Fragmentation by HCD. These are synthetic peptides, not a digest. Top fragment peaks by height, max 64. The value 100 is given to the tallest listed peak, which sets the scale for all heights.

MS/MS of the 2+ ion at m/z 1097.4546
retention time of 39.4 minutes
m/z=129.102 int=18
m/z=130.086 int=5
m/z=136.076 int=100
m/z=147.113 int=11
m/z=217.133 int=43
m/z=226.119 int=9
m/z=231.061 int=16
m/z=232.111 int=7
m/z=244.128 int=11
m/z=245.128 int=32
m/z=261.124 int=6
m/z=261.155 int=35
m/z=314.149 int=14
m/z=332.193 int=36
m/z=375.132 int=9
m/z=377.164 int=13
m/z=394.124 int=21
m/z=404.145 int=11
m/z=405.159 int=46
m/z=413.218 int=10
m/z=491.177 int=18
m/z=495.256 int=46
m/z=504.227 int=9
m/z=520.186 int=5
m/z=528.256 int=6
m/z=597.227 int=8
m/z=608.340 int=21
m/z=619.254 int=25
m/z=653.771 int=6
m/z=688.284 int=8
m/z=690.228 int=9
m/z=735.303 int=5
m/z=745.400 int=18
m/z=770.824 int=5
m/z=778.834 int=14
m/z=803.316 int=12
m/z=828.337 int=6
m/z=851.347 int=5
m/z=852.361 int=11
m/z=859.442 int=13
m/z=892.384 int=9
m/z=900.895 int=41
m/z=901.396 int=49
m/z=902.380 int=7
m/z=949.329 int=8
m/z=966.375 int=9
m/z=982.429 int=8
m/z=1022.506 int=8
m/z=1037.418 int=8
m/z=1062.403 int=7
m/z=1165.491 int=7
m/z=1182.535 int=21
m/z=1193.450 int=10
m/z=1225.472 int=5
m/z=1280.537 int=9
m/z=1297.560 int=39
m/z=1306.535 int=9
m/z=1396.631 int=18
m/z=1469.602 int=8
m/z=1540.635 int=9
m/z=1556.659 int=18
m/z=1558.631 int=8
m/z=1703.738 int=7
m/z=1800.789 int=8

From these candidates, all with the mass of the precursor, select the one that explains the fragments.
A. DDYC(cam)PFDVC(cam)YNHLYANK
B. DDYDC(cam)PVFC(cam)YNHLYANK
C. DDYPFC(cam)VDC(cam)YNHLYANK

C, that is, DDYPFC(cam)VDC(cam)YNHLYANK. Compare the matched b and y ions: 15 for A, 14 for B and 21 for C.

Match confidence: 0.99
Peak annotations:
Imm-Y	136.08
y14²⁺ 13C	901.40
internal PFC(cam)	405.16
y4	495.26
internal PF-CO	217.13
y14²⁺	900.90
y10	1297.56
y3	332.19
y2	261.16
internal PF	245.13
internal PFC(cam)VD	619.25
y9	1182.54
y5	608.34
b3	394.12
y12	1556.66
y11	1396.63
y1-H2O	129.10
y6	745.40
b4	491.18
b2	231.06
y12²⁺	778.83
y7	859.44
y1	147.11
y13²⁺	852.36
y2-NH3	244.13
internal PFC(cam)V	504.23
y14-NH3²⁺	892.38
y10-NH3	1280.54
internal C(cam)VD	375.13
y8	1022.51
y15²⁺	982.43
y14	1800.79
y13	1703.74
internal YNHL	528.26
internal YP	261.12
y1-NH3	130.09